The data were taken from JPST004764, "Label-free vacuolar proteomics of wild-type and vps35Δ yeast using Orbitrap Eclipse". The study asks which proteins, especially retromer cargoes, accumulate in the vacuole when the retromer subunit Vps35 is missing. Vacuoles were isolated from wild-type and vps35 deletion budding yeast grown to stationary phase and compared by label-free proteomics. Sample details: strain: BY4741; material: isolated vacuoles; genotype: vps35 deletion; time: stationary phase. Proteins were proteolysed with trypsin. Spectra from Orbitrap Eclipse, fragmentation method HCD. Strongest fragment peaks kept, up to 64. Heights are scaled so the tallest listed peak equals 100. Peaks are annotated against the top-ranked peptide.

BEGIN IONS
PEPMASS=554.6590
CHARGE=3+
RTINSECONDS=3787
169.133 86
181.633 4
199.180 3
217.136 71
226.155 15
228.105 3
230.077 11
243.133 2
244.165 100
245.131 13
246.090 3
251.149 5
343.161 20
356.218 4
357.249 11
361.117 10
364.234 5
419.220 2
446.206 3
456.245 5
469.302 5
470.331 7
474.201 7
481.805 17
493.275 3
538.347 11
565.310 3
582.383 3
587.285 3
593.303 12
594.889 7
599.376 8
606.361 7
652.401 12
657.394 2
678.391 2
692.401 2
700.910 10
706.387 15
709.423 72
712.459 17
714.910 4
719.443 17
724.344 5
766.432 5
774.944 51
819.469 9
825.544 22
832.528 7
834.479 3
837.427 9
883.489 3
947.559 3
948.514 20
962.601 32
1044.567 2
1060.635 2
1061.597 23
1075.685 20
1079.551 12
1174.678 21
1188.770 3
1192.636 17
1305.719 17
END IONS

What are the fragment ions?
- 217.136: a2
- 226.155: y2-H2O
- 230.077: ND internal
- 243.133: IE internal
- 244.165: y2
- 245.131: b2
- 246.090: MN internal
- 251.149: LH internal
- 343.161: NDI internal
- 356.218: LIE internal
- 357.249: y3
- 361.117: MND internal
- 364.234: ILH internal
- 419.220: b7^2
- 446.206: a4
- 456.245: NDIL internal
- 469.302: LIEI internal
- 470.331: y4
- 474.201: b4
- 481.805: y8^2
- 493.275: HLIE internal
- 538.347: y9^2
- 587.285: b5
- 594.889: y10^2
- 599.376: y5
- 652.401: y11^2
- 709.423: y12^2
- 712.459: y6
- 766.432: y13-NH3^2
- 774.944: y13^2
- 825.544: y7
- 837.427: b7
- 962.601: y8
- 1075.685: y9
- 1188.770: y10
- 1192.636: b10
- 1305.719: b11

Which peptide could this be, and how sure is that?
LMNDILHLIEILPK, 0.99

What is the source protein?
Fatty aldehyde dehydrogenase HFD1 (HFD1, Q04458), residues 90 to 103.

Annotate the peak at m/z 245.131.
You are looking at b2 at m/z 245.131, which corresponds to the first 2 residues (LM), charge 1+.

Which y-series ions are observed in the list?
y2, y3, y4, y5, y6, y7, y8, y9, y10, y11, y12 and y13.

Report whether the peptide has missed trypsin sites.
It has none.